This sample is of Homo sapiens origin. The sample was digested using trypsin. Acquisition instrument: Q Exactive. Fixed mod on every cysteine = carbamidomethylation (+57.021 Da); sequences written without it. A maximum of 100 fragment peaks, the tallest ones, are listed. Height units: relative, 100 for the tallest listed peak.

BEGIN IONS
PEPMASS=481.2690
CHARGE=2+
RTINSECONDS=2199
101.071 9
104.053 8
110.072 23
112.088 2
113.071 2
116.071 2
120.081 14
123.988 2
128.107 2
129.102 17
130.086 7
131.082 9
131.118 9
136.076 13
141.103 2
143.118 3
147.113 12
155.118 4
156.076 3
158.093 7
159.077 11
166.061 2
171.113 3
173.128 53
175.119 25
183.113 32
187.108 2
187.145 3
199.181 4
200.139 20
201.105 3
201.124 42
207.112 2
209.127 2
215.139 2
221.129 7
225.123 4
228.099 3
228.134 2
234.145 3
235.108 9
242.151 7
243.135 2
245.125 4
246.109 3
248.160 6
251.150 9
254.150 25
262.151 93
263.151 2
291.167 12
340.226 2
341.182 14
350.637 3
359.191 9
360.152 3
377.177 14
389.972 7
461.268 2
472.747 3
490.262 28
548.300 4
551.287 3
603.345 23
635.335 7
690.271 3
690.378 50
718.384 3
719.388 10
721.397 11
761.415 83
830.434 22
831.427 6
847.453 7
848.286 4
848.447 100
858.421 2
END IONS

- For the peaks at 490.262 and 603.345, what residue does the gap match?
  Observed difference: 113.083. Matching residue: leucine or isoleucine (L/I). Residue mass: 113.084.

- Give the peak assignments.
  175.12 (y1 +R) | 262.15 (y2 +S) | 377.18 (y3 +D) | 490.26 (y4 +L) | 603.35 (y5 +L) | 690.38 (y6 +S) | 761.42 (y7 +A) | 848.45 (y8 +S) | 201.12 (b2 +IS) | 359.19 (b4 +AS) | 158.09 (y1-NH3) | 245.13 (y2-NH3) | 360.15 (y3-NH3) | 830.43 (y8-H2O) | 831.43 (y8-NH3) | 183.11 (b2-H2O) | 254.15 (b3-H2O) | 341.18 (b4-H2O) | 173.13 (a2) | 131.08 (int. SA-CO) | 159.08 (int. SA) | 228.10 (int. SAS-H2O) | 246.11 (int. SAS) | 112.09 (immonium R-NH3)

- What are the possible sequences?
  ISASLLDSR
Certainty: 99%
Other possibilities: -
Likely also present: NLLHSLQSSGIGSK (3+), giving 147.11 (y1) | 228.13 (b2) | 234.15 (y2) | 291.17 (y3) | 461.27 (y5) | 548.30 (y6) | 635.34 (y7)